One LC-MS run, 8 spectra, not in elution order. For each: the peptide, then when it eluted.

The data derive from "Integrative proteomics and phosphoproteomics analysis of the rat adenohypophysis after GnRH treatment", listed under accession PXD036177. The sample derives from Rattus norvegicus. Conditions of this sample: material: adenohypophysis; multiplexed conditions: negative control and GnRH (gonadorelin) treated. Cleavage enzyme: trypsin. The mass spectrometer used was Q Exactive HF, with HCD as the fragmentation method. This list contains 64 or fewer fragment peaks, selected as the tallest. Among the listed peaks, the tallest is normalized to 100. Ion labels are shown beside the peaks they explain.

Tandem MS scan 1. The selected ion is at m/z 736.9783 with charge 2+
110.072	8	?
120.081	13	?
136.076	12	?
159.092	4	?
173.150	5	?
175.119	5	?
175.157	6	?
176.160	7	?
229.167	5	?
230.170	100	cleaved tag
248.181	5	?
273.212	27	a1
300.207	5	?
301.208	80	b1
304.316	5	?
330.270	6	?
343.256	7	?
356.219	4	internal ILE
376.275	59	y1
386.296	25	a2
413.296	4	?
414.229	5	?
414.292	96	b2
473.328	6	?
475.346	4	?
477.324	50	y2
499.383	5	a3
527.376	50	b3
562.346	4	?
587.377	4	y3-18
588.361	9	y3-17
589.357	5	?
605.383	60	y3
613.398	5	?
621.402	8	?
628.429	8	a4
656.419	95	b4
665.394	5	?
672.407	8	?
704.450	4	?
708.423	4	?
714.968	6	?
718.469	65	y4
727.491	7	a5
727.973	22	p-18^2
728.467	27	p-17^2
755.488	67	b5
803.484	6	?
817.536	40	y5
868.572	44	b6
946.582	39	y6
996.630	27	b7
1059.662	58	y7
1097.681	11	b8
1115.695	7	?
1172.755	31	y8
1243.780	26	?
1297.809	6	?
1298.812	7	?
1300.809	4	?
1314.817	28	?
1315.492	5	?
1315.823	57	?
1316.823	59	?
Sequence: (+229.16)-AILEVLQTK(+229.16) [confident]
RT (min): 48.9

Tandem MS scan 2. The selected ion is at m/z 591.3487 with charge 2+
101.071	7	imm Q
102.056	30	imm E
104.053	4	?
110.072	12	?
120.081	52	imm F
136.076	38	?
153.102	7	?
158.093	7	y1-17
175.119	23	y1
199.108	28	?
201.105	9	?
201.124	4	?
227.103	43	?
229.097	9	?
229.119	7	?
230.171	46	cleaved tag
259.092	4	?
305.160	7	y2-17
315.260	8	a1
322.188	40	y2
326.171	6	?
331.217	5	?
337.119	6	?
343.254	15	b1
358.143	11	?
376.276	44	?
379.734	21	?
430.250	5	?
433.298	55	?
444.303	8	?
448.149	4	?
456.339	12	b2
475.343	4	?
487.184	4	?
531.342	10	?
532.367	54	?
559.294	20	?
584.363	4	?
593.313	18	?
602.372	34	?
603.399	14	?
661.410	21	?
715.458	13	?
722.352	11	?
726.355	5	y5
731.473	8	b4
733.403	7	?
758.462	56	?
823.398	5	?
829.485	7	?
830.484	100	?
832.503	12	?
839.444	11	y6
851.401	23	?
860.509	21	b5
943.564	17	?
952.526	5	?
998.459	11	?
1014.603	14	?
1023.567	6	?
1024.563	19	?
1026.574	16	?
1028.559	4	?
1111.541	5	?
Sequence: (+229.16)-ILFQEFR [confident]
Probable co-eluting peptide: (+229.16)-TISALDLAPEVGK(+229.16) (3+, m/z 591.36): 376.276 = y1; 433.298 = y2; 444.303 = b2; 532.367 = y3; 602.372 = b4; 661.410 = y4; 715.458 = b5; 758.462 = y5; 830.484 = b6; 943.564 = b7; 1014.603 = b8
RT (min): 47.4

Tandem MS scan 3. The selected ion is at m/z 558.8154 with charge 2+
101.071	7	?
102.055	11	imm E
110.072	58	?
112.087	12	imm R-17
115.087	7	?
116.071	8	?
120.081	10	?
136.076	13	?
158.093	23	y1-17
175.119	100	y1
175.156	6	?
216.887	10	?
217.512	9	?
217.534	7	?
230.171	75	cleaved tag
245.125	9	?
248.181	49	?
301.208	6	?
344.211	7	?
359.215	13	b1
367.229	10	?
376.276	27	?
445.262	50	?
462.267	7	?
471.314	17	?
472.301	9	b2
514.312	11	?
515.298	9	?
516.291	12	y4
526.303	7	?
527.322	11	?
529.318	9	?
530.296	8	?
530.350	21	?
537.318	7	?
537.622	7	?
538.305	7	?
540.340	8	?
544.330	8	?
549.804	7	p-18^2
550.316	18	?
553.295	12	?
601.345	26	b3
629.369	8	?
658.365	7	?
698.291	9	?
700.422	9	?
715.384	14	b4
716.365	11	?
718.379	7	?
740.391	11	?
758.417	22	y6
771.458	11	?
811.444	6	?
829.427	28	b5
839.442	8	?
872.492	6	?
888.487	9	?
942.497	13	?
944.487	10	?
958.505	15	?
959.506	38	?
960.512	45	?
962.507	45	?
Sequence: (+229.16)-ELENNIR [probable]
RT (min): 19.6

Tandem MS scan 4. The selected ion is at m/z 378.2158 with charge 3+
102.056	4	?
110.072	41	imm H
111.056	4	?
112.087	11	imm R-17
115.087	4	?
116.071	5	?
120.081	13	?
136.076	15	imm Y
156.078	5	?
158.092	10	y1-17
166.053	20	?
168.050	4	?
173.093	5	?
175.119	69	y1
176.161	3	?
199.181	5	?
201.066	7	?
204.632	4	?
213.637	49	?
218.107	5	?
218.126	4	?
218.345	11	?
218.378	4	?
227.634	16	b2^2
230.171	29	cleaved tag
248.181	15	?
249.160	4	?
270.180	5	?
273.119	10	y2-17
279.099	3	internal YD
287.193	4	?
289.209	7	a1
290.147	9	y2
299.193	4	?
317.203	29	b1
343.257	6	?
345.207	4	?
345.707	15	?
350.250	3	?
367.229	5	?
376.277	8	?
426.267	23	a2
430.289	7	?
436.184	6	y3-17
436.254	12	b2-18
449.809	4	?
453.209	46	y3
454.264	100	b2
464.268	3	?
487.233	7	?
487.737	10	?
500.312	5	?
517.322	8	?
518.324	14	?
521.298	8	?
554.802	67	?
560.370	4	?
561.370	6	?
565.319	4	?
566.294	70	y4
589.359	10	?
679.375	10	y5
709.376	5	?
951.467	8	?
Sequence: (+229.16)-SHILYDR [confident]
RT (min): 17.4

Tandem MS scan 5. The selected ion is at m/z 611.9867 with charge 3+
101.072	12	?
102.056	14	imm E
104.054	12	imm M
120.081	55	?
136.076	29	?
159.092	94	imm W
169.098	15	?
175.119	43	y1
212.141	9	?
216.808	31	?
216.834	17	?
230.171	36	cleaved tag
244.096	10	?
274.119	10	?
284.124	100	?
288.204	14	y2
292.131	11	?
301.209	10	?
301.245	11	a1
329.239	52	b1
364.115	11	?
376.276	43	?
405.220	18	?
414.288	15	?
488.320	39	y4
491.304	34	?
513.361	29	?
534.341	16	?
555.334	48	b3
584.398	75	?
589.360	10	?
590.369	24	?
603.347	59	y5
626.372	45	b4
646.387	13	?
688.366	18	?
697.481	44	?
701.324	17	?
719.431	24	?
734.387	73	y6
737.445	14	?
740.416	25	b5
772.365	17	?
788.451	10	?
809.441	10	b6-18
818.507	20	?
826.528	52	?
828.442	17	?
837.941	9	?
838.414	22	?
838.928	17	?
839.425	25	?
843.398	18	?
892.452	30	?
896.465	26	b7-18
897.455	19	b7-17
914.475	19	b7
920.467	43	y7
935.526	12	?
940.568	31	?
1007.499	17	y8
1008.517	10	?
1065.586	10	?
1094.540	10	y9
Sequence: (+229.16)-VPEANSSWMDTVIR [confident]
Probable co-eluting peptide: (+229.16)-M(+15.99)VIGMDVAASEFYR (3+, m/z 611.97): 589.360 = b3; 701.324 = y5; 772.365 = y6; 843.398 = y7; 892.452 = b6
RT (min): 46.8

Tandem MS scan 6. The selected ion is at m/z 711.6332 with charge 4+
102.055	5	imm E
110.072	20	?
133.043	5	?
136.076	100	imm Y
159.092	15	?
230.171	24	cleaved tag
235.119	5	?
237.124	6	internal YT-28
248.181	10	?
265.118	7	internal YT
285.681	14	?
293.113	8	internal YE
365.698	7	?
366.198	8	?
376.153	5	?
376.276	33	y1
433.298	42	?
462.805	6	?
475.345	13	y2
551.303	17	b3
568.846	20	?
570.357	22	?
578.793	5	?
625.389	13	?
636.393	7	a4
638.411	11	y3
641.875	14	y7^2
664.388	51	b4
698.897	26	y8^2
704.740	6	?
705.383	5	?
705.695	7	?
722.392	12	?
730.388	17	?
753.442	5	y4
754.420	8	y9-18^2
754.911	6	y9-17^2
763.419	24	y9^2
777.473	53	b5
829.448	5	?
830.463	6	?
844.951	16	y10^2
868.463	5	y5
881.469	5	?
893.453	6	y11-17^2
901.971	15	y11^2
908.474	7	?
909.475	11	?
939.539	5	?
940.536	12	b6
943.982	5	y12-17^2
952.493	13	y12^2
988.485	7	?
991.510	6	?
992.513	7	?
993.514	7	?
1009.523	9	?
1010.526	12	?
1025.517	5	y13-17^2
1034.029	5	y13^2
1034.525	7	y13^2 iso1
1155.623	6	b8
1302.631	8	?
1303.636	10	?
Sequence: (+229.16)-YGTLIYTNYENGK(+229.16)DDYVK(+229.16) [confident]
Probable co-eluting peptide: (+229.16)-IESYWTYEVC(+57.02)HGK(+229.16) (3+, m/z 710.70): 433.298 = y2; 570.357 = y3; 722.392 = b4; 730.388 = y4; 908.474 = b5; 1009.523 = b6
RT (min): 43.9

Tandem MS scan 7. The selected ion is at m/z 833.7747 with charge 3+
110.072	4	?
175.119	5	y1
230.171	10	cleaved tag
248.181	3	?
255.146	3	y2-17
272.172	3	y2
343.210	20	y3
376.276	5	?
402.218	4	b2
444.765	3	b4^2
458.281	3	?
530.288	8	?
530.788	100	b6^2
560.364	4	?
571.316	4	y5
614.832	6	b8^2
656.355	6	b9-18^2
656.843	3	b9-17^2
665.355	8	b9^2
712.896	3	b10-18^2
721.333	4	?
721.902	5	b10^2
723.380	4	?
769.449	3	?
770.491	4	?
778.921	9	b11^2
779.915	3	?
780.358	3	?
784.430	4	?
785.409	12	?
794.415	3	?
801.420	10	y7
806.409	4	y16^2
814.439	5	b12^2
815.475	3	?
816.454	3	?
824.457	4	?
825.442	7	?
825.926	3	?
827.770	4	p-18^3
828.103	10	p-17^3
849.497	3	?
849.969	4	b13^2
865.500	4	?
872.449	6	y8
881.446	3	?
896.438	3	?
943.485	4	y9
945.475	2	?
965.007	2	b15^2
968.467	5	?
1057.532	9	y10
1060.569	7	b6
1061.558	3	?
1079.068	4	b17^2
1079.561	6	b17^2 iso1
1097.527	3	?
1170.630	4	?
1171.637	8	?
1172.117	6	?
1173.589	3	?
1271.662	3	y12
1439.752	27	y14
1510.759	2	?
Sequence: (+229.16)-GDK(+229.16)EGDPATINAATEIDAPR [confident]
RT (min): 32.0

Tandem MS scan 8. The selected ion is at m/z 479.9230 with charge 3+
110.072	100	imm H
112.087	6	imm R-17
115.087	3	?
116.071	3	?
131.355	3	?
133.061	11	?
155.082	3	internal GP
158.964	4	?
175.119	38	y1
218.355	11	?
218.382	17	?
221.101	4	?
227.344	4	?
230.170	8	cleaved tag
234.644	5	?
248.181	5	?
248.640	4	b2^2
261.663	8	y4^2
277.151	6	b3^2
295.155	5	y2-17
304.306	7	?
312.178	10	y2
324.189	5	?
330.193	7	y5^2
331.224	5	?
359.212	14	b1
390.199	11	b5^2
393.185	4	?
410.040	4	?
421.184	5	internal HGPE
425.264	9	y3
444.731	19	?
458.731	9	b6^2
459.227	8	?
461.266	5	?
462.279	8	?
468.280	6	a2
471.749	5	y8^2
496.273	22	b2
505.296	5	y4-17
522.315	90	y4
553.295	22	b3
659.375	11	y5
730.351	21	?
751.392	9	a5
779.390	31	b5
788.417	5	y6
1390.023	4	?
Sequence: (+229.16)-EHGPEHPLHR [confident]
RT (min): 5.5